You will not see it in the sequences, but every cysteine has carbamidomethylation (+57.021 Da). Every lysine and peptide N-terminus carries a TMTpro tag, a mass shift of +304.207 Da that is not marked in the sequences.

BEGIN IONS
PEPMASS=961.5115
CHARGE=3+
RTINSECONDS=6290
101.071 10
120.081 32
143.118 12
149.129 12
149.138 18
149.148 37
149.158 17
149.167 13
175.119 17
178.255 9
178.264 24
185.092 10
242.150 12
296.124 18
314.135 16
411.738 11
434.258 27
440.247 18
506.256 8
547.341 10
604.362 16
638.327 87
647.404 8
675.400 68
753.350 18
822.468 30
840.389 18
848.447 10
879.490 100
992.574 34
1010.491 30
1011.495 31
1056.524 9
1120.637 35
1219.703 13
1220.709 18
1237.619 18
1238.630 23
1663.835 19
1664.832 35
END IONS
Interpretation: ELGAFGLQVPSELGGLGLSN[Deamidated]TQYAR (0.98)
Modified residues: deamidation on N20
Elemental formula: C122[13C]7H205N31[15N]2O41
Calculated monoisotopic mass: 2881.5146 Da
Error: -0.7 ppm
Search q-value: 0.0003
Organism: Mus musculus
Observed mass: 2881.513 Da
Stretches of unproven order: P10-L13, G14-L16, G17-L18, T21-A24
What each peak is: {"imm(Q)": 101.071, "imm(F)": 120.081, "y1": 175.119, "int. PS": 185.092, "int. LQ": 242.150, "int. PSE-H2O": 296.124, "int. PSE": 314.135, "b1": 434.258, "b2": 547.341, "b3": 604.362, "y5": 638.327, "a4": 647.404, "b4": 675.400, "y6": 753.350, "b5": 822.468, "y7": 840.389, "b6": 879.490, "b7": 992.574, "y9": 1010.491, "y9 M+1": 1011.495, "b8": 1120.637, "b9": 1219.703, "b9 M+1": 1220.709, "y12": 1237.619, "y12 M+1": 1238.630, "y16": 1663.835, "y16 M+1": 1664.832}

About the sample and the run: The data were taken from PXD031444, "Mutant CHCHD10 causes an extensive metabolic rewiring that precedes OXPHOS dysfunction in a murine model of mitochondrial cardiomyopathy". The material is from Mus musculus. The sample: material: heart. Proteins were proteolysed with trypsin. Data were collected with HCD fragmentation on Orbitrap Fusion Lumos.